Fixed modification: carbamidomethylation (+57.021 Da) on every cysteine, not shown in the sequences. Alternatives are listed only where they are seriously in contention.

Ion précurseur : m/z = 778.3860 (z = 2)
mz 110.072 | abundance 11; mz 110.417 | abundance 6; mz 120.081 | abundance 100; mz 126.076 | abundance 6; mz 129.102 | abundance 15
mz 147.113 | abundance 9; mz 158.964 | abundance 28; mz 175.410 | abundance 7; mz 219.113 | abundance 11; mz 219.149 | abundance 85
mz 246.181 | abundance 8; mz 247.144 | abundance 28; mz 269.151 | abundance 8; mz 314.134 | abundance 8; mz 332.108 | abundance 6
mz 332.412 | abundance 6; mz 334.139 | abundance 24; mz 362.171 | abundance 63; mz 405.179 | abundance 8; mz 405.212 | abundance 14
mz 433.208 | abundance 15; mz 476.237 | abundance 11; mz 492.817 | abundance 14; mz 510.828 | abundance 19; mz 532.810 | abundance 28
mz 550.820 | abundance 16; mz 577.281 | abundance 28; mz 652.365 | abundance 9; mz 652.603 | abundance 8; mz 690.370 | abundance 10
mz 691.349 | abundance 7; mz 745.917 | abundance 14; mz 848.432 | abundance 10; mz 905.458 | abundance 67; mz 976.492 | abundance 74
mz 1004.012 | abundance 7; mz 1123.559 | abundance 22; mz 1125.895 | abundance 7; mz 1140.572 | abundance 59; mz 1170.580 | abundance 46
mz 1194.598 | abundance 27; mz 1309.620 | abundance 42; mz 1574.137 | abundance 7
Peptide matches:
  FVDAFAGASITDDVK (0.99)
PTMs: none | Monoisotopic mass: 1554.7566 Da | Precursor error: +0.6 ppm | Intensity explained: 68% | Backbone bonds with an ion: 11 of 14 | Source protein: Peptidase (NVIE_000010, A0A060HLW8) | Species: Nitrososphaera viennensis | Stretches of unproven order: F1-V2, A8-S9
Fragment ions:
120.08	imm(F)
129.10	y1-H2O+
147.11	y1+
219.11	internal-AF
219.15	a2+
246.18	y2+
247.14	b2+
332.11	internal-TDD
334.14	internal-DAF
362.17	b3+
405.18	internal-DAFA
405.21	a4+
433.21	b4+
476.24	y4+
577.28	y5+
690.37	y6+
848.43	y8+
905.46	y9+
976.49	y10+
1123.56	y11+
1194.60	y12+
1309.62	y13+

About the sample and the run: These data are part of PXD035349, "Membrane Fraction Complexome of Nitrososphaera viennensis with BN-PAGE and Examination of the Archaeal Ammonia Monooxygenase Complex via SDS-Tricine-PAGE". Species: Nitrososphaera viennensis EN76. Experimental condition: strain: EN76; material: membrane fraction; medium: freshwater medium with ammonium chloride and pyruvate; setting: continuous bioreactor culture; extract: n-dodecyl-beta-D-maltoside solubilised membrane proteins, gel bands. Digested with trypsin. The instrument in this experiment was Q Exactive HF. Fragments with a clear isotope pattern were recalculated as singly charged ions.